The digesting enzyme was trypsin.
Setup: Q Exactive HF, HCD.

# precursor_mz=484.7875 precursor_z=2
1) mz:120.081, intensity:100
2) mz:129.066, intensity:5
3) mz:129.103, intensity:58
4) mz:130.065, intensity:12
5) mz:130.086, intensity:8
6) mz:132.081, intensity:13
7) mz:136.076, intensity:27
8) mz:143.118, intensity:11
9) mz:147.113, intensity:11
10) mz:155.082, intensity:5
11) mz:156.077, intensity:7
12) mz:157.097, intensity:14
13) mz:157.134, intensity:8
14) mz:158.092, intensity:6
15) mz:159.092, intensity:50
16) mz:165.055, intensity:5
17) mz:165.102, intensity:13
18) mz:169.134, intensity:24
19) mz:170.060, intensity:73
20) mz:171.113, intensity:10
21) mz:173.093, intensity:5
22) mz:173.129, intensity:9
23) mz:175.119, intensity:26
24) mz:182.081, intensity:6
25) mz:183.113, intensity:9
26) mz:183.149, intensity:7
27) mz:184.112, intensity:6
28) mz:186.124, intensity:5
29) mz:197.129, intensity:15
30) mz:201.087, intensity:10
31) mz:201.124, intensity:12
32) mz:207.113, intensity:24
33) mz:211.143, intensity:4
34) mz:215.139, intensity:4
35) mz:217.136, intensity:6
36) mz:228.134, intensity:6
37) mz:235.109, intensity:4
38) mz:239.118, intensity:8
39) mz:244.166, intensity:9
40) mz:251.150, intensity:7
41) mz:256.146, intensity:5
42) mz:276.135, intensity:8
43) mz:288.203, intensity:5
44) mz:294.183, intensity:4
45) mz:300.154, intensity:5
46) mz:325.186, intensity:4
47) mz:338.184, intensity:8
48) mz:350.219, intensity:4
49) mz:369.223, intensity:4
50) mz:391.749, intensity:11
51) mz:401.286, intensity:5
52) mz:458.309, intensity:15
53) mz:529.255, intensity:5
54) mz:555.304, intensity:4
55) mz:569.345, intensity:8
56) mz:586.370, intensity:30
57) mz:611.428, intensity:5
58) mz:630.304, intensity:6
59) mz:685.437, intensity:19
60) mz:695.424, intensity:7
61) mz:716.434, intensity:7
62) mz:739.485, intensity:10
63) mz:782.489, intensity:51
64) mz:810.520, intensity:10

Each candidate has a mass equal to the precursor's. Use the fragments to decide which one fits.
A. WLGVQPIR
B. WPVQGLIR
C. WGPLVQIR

Option B: WPVQGLIR.

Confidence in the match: near certain, 99%
Assigned peaks:
158.092,y1-NH3
159.092,imm(W)
175.119,y1
256.146,a2
288.203,y2
325.186,int(PVQ)
391.749,y7++
401.286,y3
458.309,y4
569.345,y5-NH3
586.370,y5
685.437,y6
782.489,y7